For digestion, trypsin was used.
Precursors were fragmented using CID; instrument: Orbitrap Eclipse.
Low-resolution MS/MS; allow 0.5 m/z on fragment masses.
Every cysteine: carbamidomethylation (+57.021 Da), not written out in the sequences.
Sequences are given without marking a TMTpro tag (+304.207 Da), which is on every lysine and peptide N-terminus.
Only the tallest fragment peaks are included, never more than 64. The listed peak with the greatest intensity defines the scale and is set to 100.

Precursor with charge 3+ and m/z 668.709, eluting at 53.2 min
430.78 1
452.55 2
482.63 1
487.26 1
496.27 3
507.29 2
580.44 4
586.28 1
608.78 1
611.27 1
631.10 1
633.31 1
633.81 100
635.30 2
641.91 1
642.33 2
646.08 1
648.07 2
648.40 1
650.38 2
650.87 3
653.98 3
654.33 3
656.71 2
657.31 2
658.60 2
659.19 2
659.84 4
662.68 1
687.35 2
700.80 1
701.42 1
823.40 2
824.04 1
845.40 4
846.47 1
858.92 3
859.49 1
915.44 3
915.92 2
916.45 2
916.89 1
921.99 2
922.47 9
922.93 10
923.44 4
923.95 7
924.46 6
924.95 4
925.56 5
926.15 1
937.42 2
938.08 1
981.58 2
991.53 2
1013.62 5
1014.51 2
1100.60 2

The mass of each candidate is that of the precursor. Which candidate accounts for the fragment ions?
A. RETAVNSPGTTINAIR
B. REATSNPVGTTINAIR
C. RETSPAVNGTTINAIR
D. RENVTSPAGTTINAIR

D, i.e. RENVTSPAGTTINAIR.

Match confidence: 99%
Peak assignments:
- y8, 845.40
- y10 +PA, 1013.62
- y10^2+, 507.29
- b6^2+, 496.27
- b8^2+ +PA, 580.44
- b14^2+, 858.92
- b15^2+ +I, 915.44
- y8 isotope, 846.47
- y10 isotope, 1014.51